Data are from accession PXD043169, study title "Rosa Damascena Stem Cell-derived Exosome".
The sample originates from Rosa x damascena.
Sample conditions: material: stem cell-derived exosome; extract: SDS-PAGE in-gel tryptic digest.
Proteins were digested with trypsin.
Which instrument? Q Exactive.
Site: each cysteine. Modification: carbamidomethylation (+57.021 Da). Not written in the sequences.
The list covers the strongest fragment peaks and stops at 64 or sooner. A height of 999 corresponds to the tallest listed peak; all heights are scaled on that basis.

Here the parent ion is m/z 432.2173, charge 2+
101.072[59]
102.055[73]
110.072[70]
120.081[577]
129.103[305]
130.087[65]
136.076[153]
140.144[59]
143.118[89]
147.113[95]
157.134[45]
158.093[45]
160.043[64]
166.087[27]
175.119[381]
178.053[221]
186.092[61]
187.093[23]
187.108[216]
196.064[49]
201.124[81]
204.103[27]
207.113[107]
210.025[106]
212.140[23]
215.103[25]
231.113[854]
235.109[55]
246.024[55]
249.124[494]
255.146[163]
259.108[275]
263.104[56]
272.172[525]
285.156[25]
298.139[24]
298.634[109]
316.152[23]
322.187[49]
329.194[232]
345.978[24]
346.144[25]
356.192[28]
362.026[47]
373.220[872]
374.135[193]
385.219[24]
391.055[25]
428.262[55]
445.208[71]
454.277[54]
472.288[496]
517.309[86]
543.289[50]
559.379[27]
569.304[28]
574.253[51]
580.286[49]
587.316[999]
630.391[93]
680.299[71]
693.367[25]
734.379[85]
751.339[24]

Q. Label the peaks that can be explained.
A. 175.119 (y1); 272.172 (y2); 373.220 (y3); 472.288 (y4); 587.316 (y5); 734.379 (y6); 158.093 (y1-17); 255.146 (y2-17); 356.192 (y3-17); 454.277 (y4-18); 569.304 (y5-18); 285.156 (y5-18(2+)); 259.108 (b2-18); 374.135 (b3-18); 574.253 (b5-18); 102.055 (a1); 249.124 (a2); 187.108 (internal DV-28); 201.124 (internal VT); 215.103 (internal DV); 235.109 (internal FD-28); 263.104 (internal FD); 298.139 (internal DVT-18); 316.152 (internal DVT); 120.081 (imm. F)

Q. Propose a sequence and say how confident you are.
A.
  EFDVTPR [high, 99%]

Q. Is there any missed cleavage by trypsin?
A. Zero.

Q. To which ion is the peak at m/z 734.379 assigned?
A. m/z 734.379 represents y6, namely the last 6 residues (FDVTPR), charge 1+.

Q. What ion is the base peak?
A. mz=587.316; ion=y5; description=the last 5 residues (DVTPR), charge 1+

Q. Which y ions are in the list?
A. y1, y2, y3, y4, y5 and y6.